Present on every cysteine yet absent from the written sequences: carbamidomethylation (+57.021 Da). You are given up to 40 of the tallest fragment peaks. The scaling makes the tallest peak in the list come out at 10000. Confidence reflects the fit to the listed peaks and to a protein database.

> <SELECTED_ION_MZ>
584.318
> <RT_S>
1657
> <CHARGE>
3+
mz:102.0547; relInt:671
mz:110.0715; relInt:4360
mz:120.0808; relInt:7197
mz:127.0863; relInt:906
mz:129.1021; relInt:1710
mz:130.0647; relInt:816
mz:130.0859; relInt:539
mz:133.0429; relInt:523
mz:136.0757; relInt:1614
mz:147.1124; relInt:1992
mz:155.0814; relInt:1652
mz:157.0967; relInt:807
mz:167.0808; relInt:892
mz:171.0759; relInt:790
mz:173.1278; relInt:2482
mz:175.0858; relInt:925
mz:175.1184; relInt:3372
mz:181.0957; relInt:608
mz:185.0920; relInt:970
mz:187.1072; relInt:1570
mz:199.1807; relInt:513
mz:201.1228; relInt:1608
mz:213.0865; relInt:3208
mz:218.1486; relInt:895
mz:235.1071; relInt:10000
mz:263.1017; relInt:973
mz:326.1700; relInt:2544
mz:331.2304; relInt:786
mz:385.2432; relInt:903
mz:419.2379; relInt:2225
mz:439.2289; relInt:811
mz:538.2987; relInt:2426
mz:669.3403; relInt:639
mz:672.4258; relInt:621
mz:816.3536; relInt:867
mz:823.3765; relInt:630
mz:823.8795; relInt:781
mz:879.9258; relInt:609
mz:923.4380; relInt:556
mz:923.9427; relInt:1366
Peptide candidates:
* TSIHVMPDTPDILLAK, probability 99%
Molecular formula: C78H131N19O24S
Cleavages seen: 8 of 15
From protein: Nebulin (NEB, P20929)
Neutral mass: 1749.932 Da
Peak labels:
110.0715  Imm-H
129.1021  y1-H2O
130.0859  y1-NH3
147.1124  y1
171.0759  b2-H2O
201.1228  y2-NH3
218.1486  y2
326.1700  b6-H2O²⁺
331.2304  y3
385.2432  y7²⁺
439.2289  b4
538.2987  b5
669.3403  b6
672.4258  y6

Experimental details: The sample originates from Homo sapiens. Dupuytren's disease tissue (cord and nodule) and normal palmar fascia from surgical patients were cultured as explants with heavy lysine labelling, and tissue extracts were analysed by label-free proteomics to compare matrisomal protein composition. Tissue was processed with or without a chondroitinase ABC pretreatment step before sequential guanidine and RapiGest extraction. Recorded for this sample: material: normal palmar fascia explant tissue; clinical group: normal (carpal tunnel surgery control). Digest: trypsin. Mass spectrometer used: Q Exactive.